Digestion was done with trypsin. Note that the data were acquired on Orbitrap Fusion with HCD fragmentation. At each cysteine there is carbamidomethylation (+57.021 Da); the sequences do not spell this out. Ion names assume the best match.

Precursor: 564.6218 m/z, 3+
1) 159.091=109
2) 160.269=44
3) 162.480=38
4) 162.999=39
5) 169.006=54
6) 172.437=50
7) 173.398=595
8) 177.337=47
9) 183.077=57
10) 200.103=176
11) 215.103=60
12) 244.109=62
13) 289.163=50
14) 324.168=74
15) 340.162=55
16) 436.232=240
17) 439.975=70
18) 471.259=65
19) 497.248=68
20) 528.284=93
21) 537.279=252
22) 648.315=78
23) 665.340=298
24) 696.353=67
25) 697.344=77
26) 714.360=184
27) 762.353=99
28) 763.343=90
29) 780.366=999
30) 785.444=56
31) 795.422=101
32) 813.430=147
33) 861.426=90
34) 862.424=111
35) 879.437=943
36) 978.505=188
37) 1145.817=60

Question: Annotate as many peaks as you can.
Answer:
m/z 289.163: y2
m/z 436.232: y3
m/z 537.279: y4
m/z 665.340: y5
m/z 780.366: y6
m/z 879.437: y7
m/z 978.505: y8
m/z 200.103: b2
m/z 471.259: b5
m/z 528.284: b6
m/z 714.360: b7
m/z 813.430: b8
m/z 648.315: y5-NH3
m/z 324.168: y5-H2O 2+
m/z 762.353: y6-H2O
m/z 763.343: y6-NH3
m/z 861.426: y7-H2O
m/z 183.077: b2-NH3
m/z 340.162: b4-H2O
m/z 696.353: b7-H2O
m/z 795.422: b8-H2O
m/z 215.103: internal VD
m/z 244.109: internal GW
m/z 159.091: immonium W

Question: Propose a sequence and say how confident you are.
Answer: AQSALGWVVDQTFNR (prob. 99%)

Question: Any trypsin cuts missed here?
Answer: Missed sites: 0.

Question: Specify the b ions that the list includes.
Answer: b2, b5, b6, b7 and b8.